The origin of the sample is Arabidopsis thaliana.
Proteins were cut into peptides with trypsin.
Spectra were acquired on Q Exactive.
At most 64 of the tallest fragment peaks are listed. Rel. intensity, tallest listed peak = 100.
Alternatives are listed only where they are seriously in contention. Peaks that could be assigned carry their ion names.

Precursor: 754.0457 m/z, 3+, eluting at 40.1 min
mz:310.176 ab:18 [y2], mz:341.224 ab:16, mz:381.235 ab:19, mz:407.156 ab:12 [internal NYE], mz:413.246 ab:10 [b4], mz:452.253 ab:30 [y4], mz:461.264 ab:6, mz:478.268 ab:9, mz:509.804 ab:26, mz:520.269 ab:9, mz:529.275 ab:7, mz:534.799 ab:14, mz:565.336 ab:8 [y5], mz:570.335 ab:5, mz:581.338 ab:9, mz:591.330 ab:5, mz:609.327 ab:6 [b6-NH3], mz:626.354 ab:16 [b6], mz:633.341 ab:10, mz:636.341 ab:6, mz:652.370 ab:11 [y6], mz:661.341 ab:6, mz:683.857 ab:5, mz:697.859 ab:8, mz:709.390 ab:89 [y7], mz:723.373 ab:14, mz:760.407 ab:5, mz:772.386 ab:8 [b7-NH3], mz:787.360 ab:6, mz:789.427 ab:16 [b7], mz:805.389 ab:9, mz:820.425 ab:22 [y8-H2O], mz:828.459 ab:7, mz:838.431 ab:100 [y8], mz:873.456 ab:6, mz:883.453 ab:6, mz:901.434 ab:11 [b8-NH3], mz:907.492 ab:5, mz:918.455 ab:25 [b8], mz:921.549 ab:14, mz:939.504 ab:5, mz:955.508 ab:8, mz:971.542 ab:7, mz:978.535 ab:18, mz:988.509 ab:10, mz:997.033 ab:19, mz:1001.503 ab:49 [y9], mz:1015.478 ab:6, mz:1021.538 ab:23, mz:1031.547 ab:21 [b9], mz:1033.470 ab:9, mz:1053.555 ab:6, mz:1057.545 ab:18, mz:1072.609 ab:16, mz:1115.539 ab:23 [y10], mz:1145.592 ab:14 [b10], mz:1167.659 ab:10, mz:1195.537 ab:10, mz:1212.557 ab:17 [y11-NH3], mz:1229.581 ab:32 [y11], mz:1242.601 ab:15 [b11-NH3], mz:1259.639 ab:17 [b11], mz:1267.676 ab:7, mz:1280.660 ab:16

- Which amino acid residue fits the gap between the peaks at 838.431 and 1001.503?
  That is a gap of 163.072, so it matches tyrosine (Y) (residue mass 163.063).

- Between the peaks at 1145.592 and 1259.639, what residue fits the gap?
  The two peaks differ by 114.047; this matches asparagine (N), residue mass 114.043.

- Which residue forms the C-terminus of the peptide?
  Lysine, i.e. K.

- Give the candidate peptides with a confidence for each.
  LLGEVNYELNNYEGSIAAYK [99%]
Further peaks fit a co-eluting peptide: VPPVVEHAPAGLIAALSASYPAK (3+, m/z 753.43): y4 478.268, y6 636.341, y7 723.373, y9 907.492, y10 978.535, b12 1167.659